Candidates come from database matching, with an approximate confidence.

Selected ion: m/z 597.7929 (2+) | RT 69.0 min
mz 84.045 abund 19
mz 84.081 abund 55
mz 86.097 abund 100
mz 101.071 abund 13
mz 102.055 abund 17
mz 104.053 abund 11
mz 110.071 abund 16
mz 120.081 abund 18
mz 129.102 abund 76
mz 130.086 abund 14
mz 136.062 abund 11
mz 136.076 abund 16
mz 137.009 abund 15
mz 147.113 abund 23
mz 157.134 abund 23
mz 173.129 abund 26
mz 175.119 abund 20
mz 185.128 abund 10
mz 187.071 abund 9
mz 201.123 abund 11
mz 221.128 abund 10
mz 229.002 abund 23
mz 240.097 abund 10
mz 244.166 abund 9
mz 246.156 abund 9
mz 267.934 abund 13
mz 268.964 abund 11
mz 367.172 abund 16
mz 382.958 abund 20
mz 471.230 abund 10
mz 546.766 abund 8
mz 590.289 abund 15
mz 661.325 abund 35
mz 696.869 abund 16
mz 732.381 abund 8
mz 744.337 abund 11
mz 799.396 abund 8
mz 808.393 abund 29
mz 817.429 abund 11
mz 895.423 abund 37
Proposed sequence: ADLSFAQSEAR
Confidence: 99%
Modified residues: none
Formula: C50H79N15O19
Mass error: +3.0 ppm
Matched intensity: 39%
Backbone bonds with an ion: 7 of 10
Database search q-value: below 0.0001
From protein: non-specific serine/threonine protein kinase (MAST4, A0A5F7ZCH5)
Position in protein: 2421-2431
Protein's organism: Macaca mulatta
Observed mass: 1193.571 Da
Order not shown by the fragments: A1-D2, Q7-E9
Labelled peaks: 84.05 E-H2O immonium; 86.10 L/I immonium; 101.07 Q immonium; 102.06 E immonium; 120.08 F immonium; 175.12 y1+; 187.07 b2+; 246.16 y2+; 590.29 y5+; 661.33 y6+; 808.39 y7+; 895.42 y8+

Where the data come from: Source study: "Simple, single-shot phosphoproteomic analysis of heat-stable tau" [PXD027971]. The study's record names Macaca mulatta and Rattus norvegicus. Recorded for this sample: material: dorsolateral prefrontal cortex; time: 25.3 years of age; age group: aged; extract: heat-stable fraction, total lysate (unenriched). Proteins were subjected to digestion with trypsin. Measurements were performed with Q Exactive as the instrument.